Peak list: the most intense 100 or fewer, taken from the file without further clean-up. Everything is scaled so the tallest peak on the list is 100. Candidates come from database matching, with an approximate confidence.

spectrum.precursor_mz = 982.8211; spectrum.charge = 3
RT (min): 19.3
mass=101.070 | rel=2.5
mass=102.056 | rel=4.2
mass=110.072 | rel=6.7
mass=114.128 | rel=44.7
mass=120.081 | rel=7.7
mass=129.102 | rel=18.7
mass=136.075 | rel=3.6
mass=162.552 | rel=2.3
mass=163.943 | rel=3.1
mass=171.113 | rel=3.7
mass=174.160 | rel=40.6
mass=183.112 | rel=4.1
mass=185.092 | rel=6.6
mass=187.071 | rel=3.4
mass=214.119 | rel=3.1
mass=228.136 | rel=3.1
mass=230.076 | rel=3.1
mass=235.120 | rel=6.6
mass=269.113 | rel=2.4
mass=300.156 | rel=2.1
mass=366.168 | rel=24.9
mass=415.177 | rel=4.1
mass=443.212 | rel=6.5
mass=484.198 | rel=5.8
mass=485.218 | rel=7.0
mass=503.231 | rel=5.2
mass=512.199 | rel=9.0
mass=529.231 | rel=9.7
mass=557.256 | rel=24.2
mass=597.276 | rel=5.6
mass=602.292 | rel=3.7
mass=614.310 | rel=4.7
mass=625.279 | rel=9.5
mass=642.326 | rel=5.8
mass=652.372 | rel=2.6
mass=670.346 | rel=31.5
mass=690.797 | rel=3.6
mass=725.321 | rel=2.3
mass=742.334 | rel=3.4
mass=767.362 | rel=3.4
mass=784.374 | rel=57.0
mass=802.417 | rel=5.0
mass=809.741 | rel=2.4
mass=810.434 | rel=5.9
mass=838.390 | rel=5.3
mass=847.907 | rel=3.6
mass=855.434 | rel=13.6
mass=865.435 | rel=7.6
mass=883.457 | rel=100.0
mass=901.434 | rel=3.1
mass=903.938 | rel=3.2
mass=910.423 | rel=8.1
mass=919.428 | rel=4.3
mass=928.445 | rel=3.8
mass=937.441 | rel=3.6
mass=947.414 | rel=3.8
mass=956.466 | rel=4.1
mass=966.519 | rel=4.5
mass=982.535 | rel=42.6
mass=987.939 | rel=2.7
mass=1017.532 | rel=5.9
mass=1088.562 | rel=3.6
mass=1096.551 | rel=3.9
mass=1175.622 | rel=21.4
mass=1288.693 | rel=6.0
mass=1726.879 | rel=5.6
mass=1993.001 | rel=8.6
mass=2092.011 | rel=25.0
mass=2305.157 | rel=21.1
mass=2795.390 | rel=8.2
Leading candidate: LGEDNINVVEGNEQFISASKSIVHPSY (very high)
Calculated monoisotopic mass: 2945.4407 Da | Mass error: +0.3 ppm | Protein's organism: Bos taurus | Order taken from the database: L1-G2, N7-V8, E10-G11, N12-F15, S19-K20, S21-I22, S26-Y27
Peaks accounted for: y19 = 2092.01 | y3 = 366.17 | y11 = 1175.62 | y21 = 2305.16 | b8 = 855.43 | b5 = 529.23 | b6-NH3 = 625.28 | b5-NH3 = 512.20 | y18 = 1993.00 | immonium F = 120.08 | y4-H2O = 485.22 | immonium H = 110.07 | y12 = 1288.69 | y9 = 1017.53 | b8-NH3 = 838.39 | y4 = 503.23 | y7 = 802.42 | immonium E = 102.06 | b4 = 415.18 | b2 = 171.11 | y5 = 602.29 | y10 = 1088.56 | immonium Y = 136.08 | y16²⁺ = 903.94 | immonium Q = 101.07 | y2 = 269.11 | b3 = 300.16

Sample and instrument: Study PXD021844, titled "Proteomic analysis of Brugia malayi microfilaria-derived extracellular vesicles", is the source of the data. Species of origin: Brugia malayi. Conditions of this sample: material: extracellular vesicles from microfilaria culture medium; time: microfilaria stage, 24 hours culture; medium: RPMI 1640 with glucose, glutamine, penicillin/streptomycin; extract: ExoQuick-TC ULTRA vesicle isolation. Proteins were subjected to digestion with trypsin. Instrument of acquisition: Q Exactive.